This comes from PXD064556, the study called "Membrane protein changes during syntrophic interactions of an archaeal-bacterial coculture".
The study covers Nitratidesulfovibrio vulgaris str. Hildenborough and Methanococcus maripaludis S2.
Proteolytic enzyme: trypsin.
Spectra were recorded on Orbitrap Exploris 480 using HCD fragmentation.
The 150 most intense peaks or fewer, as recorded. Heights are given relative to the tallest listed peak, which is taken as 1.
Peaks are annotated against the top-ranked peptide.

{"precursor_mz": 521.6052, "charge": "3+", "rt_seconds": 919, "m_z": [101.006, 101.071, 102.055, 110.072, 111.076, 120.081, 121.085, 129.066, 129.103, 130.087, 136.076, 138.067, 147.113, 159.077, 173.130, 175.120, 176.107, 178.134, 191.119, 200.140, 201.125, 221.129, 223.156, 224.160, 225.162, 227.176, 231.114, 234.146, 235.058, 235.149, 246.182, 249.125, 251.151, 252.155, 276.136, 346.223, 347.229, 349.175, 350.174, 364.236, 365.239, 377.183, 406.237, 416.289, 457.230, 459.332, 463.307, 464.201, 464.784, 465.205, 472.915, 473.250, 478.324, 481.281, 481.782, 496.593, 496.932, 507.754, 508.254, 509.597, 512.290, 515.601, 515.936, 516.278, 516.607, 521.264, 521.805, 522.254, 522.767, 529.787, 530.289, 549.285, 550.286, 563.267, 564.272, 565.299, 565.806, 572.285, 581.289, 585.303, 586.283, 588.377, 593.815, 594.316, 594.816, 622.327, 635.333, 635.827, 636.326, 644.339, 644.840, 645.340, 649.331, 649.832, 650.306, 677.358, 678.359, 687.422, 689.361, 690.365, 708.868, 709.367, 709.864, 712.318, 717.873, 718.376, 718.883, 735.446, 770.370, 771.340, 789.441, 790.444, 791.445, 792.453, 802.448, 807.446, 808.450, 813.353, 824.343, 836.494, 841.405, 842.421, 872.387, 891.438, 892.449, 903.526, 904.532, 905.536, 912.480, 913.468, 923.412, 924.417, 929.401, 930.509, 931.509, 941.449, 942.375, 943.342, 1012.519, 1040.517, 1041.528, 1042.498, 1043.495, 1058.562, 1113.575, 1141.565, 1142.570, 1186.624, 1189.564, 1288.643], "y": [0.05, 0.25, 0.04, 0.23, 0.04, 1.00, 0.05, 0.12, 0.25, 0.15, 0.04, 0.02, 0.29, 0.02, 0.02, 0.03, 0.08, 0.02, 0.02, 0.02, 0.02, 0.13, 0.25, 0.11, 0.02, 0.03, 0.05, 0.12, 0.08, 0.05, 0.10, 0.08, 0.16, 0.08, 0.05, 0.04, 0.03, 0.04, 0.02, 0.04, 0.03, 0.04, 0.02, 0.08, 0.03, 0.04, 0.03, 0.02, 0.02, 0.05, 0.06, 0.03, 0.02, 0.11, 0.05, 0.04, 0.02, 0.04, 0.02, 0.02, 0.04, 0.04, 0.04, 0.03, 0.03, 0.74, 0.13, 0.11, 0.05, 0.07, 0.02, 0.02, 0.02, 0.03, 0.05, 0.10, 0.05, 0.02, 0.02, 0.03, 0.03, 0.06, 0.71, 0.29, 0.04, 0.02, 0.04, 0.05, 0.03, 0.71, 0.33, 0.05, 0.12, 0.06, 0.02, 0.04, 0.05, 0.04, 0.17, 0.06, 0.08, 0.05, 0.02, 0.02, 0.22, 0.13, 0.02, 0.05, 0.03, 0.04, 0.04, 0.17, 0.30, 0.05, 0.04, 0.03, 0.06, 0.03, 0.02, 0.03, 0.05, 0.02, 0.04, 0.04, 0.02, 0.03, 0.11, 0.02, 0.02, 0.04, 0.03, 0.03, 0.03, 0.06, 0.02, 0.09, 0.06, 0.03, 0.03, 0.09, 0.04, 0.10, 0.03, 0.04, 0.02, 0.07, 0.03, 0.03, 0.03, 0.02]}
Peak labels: 147.113 [y1 +K] | 246.182 [y2 +V] | 416.289 [y4 +GL] | 687.422 [y6 +RD] | 802.448 [y7 +D] | 930.509 [y8 +Q] | 1058.562 [y9 +Q] | 529.787 [y9++] | 565.299 [y10++ +A] | 1186.624 [y11 +G] | 593.815 [y11++] | 644.339 [y12++ +T] | 717.873 [y13++ +F] | 129.066 [b2 +GA] | 276.136 [b3 +F] | 377.183 [b4 +T] | 129.103 [y1-H2O] | 130.087 [y1-NH3] | 585.303 [y11-NH3++] | 635.333 [y12-H2O++] | 635.827 [y12-NH3++] | 708.868 [y13-H2O++] | 650.306 [b13-H2O++] | 101.071 [a2] | 515.601 [precursor-H2O+++] | 159.077 [int. TG] | 221.129 [int. FT-CO] | 231.114 [int. FT-H2O] | 249.125 [int. FT] | 120.081 [imm(F)] | 121.085 [imm(F) isotope] | 515.936 [precursor-H2O+++ isotope] | 530.289 [y9++ isotope] | 565.806 [y10++ isotope] | 594.316 [y11++ isotope] | 594.816 [y11++ 2nd isotope] | 636.326 [y12-NH3++ isotope] | 644.840 [y12++ isotope] | 645.340 [y12++ 2nd isotope] | 709.367 [y13-H2O++ isotope] | 709.864 [y13-H2O++ 2nd isotope] | 718.376 [y13++ isotope] | 718.883 [y13++ 2nd isotope] | 931.509 [y8 isotope]
Potential peptides:
* GAFTGAQQDRDGLVK: high
Chemical formula: C66H107N21O23; Calculated mass: 1561.7849 Da; Explained intensity: 49%; Bond coverage: 11 of 14; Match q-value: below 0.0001; Species: Nitratidesulfovibrio vulgaris; Observed mass: 1561.794 Da; Stretches of unproven order: G1-A2, R10-D11, G12-L13
Likely co-fragmented peptide: HILIVDDSK, charge 2, m/z 520.30; its peaks: 234.146 [y2] | 251.151 [b2] | 349.175 [y3] | 364.236 [b3] | 464.201 [y4] | 563.267 [y5] | 789.441 [y7]